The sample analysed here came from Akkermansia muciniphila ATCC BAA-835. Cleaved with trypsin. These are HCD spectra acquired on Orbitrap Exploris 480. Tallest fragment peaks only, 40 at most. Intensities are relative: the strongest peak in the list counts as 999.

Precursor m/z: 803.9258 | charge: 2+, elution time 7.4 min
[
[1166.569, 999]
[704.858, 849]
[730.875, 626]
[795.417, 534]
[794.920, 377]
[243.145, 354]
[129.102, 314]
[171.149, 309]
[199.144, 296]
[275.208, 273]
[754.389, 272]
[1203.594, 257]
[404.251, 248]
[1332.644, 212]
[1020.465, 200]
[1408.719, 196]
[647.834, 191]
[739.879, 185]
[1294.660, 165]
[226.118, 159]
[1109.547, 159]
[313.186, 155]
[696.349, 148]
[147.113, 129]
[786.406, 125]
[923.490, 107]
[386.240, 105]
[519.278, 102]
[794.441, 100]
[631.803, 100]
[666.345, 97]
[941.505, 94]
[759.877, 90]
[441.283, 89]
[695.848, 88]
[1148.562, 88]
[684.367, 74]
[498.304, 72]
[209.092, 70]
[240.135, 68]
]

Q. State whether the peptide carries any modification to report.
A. Nope.

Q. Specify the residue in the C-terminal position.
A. Lysine [K].

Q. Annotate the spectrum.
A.
147.113	y1 +K
275.208	y2 +K
404.251	y3 +E
519.278	y4 +D
666.345	y5 +F
794.441	y6 +K
923.490	y7 +E
1109.547	y9 +GE
1166.569	y10 +G
1294.660	y11 +K
647.834	y11 2+
1408.719	y12 +N
704.858	y12 2+
754.389	y13 2+ +V
199.144	b2 +VV
313.186	b3 +N
441.283	b4 +K
498.304	b5 +G
684.367	b7 +GE
941.505	b9 +EK
1203.594	b11 +FD
1332.644	b12 +E
730.875	b13 2+ +K
129.102	y1-H2O
386.240	y3-H2O
1148.562	y10-H2O
695.848	y12-H2O 2+
696.349	y12-NH3 2+
171.149	a2
794.920	precursor-H2O 2+
795.417	precursor-NH3 2+
243.145	internal NK

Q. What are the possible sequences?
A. VVNKGGEEKFDEKK [99%]

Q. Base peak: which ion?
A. The ion y10 gives the peak at m/z 1166.569; it corresponds to the last 10 residues (GGEEKFDEKK), charge 1+.

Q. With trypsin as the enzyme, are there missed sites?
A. Cleavage did not occur after K4, K9 and K13; the total is 3.